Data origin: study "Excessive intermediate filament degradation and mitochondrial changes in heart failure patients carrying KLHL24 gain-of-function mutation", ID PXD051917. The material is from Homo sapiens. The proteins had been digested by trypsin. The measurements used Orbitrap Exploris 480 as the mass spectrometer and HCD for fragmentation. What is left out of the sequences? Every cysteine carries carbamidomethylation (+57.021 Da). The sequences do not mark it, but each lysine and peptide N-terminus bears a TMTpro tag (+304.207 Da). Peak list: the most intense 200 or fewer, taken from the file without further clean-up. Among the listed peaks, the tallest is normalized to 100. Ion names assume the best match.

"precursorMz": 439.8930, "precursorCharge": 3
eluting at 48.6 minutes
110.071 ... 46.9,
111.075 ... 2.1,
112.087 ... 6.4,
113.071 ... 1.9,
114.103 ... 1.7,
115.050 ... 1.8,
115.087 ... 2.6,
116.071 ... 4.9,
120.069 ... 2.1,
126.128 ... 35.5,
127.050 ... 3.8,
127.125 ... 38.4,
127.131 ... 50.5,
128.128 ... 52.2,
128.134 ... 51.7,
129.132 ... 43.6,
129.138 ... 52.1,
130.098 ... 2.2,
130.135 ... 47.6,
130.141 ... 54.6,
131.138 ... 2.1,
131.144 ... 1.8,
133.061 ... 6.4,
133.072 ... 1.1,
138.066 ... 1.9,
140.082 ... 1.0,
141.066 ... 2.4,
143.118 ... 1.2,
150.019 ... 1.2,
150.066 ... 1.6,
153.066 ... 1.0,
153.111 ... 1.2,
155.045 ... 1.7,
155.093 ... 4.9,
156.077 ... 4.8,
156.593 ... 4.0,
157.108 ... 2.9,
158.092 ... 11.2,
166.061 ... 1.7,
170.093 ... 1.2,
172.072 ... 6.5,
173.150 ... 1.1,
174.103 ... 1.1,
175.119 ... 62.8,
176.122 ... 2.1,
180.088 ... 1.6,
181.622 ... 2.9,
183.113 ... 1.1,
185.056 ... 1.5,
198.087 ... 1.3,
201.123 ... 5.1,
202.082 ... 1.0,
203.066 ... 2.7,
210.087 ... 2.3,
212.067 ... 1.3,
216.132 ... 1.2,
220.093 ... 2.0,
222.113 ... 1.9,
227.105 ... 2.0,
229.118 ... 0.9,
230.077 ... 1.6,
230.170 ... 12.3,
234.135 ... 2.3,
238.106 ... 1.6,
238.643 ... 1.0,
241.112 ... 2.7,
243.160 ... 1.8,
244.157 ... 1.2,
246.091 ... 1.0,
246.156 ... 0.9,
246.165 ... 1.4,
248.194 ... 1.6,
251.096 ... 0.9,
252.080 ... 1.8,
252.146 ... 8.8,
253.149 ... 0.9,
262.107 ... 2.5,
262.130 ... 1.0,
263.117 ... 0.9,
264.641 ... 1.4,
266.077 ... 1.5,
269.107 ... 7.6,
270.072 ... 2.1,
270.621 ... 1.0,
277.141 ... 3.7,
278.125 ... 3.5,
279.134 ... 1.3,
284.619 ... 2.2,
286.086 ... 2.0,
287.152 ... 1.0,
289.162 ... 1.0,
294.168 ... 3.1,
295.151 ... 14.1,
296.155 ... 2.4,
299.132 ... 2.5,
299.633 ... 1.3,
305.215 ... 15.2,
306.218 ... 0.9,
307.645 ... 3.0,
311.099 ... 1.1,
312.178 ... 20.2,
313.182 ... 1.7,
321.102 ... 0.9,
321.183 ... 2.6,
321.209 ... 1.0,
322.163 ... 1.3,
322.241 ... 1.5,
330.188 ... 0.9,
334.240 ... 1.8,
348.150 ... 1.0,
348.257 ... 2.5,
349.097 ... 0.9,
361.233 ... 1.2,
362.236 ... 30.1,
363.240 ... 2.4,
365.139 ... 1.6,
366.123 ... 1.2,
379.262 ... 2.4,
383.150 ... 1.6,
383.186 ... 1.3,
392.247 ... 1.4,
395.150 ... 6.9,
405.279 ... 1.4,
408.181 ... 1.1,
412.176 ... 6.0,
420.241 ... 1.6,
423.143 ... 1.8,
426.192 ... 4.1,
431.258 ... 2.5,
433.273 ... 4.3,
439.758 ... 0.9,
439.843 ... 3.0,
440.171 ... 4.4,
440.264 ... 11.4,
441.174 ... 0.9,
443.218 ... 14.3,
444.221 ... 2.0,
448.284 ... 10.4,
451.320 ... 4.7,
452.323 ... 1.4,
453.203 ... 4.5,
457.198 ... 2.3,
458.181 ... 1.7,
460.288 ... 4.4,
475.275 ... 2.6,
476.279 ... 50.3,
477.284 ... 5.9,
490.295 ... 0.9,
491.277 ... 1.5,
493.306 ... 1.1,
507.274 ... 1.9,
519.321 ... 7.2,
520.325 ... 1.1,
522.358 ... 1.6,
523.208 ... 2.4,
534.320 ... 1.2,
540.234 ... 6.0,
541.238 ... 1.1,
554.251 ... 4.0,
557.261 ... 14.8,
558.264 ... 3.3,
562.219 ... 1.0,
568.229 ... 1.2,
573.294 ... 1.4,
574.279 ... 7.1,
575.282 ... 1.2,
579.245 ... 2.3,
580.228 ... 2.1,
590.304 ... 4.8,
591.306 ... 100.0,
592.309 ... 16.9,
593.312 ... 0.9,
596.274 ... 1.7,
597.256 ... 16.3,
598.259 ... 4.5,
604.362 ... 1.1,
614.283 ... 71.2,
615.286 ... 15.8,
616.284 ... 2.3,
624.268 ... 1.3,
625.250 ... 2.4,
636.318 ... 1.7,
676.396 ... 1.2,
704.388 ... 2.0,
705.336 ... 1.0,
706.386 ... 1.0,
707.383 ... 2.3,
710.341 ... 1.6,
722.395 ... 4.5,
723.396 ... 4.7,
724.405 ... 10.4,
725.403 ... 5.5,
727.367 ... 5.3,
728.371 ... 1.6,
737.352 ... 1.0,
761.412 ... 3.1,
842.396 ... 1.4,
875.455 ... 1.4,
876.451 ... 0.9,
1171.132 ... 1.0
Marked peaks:
175.119 y1
312.178 y2
156.593 y2++
443.218 y3
222.113 y3++
557.261 y4
279.134 y4++
614.283 y5
307.645 y5++
727.367 y6
842.396 y7
362.236 b1
476.279 b2
591.306 b3
704.388 b4
761.412 b5
875.455 b6
157.108 y1-H2O
158.092 y1-NH3
294.168 y2-H2O
295.151 y2-NH3
426.192 y3-NH3
540.234 y4-NH3
270.621 y4-NH3++
597.256 y5-NH3
299.132 y5-NH3++
710.341 y6-NH3
573.294 b3-H2O
574.279 b3-NH3
334.240 a1
448.284 a2
676.396 a4
172.072 internal GN
201.123 internal DL-CO
202.082 internal ND-CO
229.118 internal DL
230.077 internal ND
241.112 internal MH-CO
246.091 internal NM
269.107 internal MH
383.150 internal NMH
440.171 internal GNMH
110.071 Imm-H
112.087 Imm-R-NH3
305.215 intact tag
126.128 tag reporter
127.125 tag reporter
127.131 tag reporter
128.128 tag reporter
128.134 tag reporter
129.132 tag reporter
129.138 tag reporter
130.135 tag reporter
130.141 tag reporter
131.138 tag reporter
131.144 tag reporter
111.075 Imm-H M+1
176.122 y1 M+1
296.155 y2-NH3 M+1
299.633 y5-NH3++ M+1
306.218 intact tag M+1
313.182 y2 M+1
363.240 b1 M+1
441.174 internal GNMH M+1
444.221 y3 M+1
477.284 b2 M+1
541.238 y4-NH3 M+1
558.264 y4 M+1
575.282 b3-NH3 M+1
592.309 b3 M+1
593.312 b3 M+2
598.259 y5-NH3 M+1
615.286 y5 M+1
616.284 y5 M+2
728.371 y6 M+1
876.451 b6 M+1
Sequence: GNDLGNMHR - 99%
PTMs: only the fixed ones; Formula: C47[13C]7H89N17[15N]2O17S; Precursor mass error: -0.6 ppm; Share of listed intensity explained: 78%; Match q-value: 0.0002; Protein: Translation initiation factor IF-3, mitochondrial (MTIF3, Q9H2K0); Position in protein: 94-102